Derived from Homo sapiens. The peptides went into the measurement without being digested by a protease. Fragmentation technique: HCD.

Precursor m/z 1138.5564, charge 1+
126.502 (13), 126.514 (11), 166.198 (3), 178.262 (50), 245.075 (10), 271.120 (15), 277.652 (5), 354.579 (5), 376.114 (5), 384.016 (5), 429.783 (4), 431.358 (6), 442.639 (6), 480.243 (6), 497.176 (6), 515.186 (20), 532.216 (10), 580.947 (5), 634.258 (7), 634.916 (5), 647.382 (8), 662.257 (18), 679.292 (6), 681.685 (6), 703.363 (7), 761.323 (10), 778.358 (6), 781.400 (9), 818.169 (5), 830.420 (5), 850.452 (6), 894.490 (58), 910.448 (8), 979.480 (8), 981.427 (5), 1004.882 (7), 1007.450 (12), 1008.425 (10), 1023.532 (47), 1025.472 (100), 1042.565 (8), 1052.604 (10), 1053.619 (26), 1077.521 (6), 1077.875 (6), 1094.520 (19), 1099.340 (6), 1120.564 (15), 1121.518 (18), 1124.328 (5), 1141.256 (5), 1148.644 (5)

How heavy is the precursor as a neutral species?
(m/z − 1.00728) × 1 = 1137.549 Da.

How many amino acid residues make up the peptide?
It contains 9 residues.

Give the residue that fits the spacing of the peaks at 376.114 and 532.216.
That is a gap of 156.102, so it matches arginine (R) (residue mass 156.101).

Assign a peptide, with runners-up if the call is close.
DEMRFVTQI
Estimated confidence: near certain

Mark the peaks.
| m/z | ion |
|---|---|
| 245.08 | b2 |
| 376.11 | b3 |
| 515.19 | b4-NH3 |
| 532.22 | b4 |
| 662.26 | b5-NH3 |
| 679.29 | b5 |
| 761.32 | b6-NH3 |
| 778.36 | b6 |
| 894.49 | y7 |
| 1007.45 | b8 |
| 1023.53 | y8 |
| 1120.56 | p-H2O |
| 1121.52 | p-NH3 |

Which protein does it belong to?
Protein Jumonji (JARID2, Q92833), residues 603 to 611.

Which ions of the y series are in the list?
y7 and y8.